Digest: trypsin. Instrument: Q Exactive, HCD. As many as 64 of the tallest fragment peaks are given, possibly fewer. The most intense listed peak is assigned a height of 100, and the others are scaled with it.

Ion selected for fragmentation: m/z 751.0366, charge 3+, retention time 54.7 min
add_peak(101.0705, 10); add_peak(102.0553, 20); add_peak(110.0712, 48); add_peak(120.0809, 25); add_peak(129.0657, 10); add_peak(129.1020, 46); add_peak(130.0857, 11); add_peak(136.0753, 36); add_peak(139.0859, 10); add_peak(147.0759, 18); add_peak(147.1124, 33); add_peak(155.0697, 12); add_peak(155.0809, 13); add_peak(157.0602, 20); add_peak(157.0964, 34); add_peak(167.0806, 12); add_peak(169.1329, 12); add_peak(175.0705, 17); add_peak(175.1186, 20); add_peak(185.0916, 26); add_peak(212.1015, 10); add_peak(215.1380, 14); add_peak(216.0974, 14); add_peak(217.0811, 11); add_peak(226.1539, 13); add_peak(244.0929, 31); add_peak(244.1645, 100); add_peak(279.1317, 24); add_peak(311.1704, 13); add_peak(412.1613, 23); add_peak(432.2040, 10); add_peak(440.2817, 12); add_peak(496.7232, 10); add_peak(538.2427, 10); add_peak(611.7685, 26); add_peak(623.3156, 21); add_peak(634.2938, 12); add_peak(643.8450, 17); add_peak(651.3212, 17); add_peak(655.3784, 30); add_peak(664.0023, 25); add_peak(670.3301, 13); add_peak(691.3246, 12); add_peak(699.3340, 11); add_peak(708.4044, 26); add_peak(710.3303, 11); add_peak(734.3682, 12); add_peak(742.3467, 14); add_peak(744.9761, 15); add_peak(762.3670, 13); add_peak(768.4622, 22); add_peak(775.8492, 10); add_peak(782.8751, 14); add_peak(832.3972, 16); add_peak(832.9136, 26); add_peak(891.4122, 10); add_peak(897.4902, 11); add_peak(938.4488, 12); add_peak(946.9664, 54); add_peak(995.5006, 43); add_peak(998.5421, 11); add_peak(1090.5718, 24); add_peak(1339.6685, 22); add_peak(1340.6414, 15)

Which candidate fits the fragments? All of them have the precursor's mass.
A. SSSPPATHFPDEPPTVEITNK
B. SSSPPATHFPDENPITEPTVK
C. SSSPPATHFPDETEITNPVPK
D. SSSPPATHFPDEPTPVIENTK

C - SSSPPATHFPDETEITNPVPK.

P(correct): 0.99
Interpreted peaks:
- immonium E, 102.0553
- immonium H, 110.0712
- immonium F, 120.0809
- y1-H2O, 129.1020
- y1-NH3, 130.0857
- a2, 147.0759
- y1, 147.1124
- b2-H2O, 157.0602
- int(SP-CO), 157.0964
- int(SP-H2O), 167.0806
- b2, 175.0705
- int(SP), 185.0916
- int(NP), 212.1015
- int(IT), 215.1380
- int(TN), 216.0974
- y2-H2O, 226.1539
- b3-H2O, 244.0929
- y2, 244.1645
- int(NPV), 311.1704
- y4, 440.2817
- int(PPATHF), 651.3212
- y6, 655.3784
- y18 3+, 664.0023
- y12 2+, 670.3301
- y7, 768.4622
- y8, 897.4902
- y17-NH3 2+, 938.4488
- y17 2+, 946.9664
- y18 2+, 995.5006
- y9, 998.5421
- y12, 1339.6685